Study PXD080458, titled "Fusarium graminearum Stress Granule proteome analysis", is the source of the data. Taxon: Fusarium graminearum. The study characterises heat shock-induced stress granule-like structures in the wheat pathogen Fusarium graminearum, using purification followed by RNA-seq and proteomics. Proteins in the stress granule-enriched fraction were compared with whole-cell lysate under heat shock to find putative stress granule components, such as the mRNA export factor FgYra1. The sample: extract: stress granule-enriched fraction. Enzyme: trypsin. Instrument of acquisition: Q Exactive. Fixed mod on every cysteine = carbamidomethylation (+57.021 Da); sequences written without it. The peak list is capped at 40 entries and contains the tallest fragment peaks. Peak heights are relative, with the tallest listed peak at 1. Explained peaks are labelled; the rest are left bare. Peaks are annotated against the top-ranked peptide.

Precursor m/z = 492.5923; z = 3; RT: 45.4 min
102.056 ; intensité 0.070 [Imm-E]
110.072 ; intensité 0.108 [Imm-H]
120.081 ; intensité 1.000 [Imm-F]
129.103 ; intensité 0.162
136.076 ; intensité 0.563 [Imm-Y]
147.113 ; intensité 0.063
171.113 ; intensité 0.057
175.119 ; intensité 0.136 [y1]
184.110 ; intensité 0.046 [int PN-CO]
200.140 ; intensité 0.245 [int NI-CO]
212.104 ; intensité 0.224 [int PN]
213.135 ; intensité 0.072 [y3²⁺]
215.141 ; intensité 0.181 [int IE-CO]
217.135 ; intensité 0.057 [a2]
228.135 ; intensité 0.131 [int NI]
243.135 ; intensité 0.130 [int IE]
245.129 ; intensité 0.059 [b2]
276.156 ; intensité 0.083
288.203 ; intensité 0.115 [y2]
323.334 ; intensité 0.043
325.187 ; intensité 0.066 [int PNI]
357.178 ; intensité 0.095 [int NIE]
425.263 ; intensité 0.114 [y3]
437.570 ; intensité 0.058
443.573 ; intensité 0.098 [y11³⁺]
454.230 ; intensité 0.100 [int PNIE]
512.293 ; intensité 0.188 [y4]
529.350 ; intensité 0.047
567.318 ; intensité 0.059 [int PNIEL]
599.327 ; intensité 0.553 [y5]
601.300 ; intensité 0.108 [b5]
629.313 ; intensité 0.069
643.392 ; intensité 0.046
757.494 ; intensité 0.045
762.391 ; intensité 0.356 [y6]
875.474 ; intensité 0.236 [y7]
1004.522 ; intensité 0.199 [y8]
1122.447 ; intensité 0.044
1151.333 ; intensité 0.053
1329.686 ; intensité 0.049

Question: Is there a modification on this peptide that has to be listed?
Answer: No, none to report.

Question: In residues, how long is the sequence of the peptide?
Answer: The peptide has 12 residues.

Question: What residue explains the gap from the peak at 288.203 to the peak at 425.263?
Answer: Gap 137.060: histidine (H), residue mass 137.059.

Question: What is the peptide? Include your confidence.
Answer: FPNIELYSSHIR
Reliability: secure
Next best: none